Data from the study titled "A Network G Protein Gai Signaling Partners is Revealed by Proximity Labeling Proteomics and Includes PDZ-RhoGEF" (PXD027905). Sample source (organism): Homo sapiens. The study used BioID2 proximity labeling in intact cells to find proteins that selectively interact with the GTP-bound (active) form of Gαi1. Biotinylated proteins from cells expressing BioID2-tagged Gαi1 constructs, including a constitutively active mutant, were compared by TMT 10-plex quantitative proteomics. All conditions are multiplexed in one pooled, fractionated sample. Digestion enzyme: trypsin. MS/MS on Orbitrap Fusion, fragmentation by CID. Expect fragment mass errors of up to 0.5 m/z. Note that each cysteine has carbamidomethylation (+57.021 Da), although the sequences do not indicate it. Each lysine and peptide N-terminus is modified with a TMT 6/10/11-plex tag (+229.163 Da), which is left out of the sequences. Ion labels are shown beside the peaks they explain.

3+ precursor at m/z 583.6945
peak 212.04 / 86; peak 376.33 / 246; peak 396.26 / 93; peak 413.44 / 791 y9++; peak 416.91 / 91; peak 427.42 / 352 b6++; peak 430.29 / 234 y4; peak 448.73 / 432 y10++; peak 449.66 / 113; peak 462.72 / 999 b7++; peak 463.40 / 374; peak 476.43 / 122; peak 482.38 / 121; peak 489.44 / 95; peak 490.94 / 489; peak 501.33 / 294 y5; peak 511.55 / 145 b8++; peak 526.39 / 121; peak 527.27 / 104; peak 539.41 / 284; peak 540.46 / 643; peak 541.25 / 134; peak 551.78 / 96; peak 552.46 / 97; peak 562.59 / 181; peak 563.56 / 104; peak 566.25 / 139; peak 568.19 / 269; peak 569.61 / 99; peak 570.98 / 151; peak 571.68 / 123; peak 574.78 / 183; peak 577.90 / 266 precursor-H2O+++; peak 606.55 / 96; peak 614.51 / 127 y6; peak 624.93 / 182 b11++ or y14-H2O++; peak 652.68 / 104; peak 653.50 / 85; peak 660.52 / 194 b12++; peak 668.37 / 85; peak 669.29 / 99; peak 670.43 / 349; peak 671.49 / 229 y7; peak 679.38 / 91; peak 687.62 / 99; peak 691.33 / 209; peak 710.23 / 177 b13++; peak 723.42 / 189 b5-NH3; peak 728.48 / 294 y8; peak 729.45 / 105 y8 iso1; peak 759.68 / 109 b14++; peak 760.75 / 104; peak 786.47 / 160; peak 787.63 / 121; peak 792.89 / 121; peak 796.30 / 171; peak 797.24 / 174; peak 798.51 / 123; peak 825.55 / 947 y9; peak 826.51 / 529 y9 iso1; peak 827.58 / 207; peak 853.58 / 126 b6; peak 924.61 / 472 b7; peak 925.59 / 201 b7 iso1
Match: RPSLGLAPGGLAVVGR, 0.99
Mods: only the fixed ones | Precursor error: -0.4 ppm | Intensity explained: 52% | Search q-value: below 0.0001 | Protein: Protein Wiz (WIZ, O95785) | Species: Homo sapiens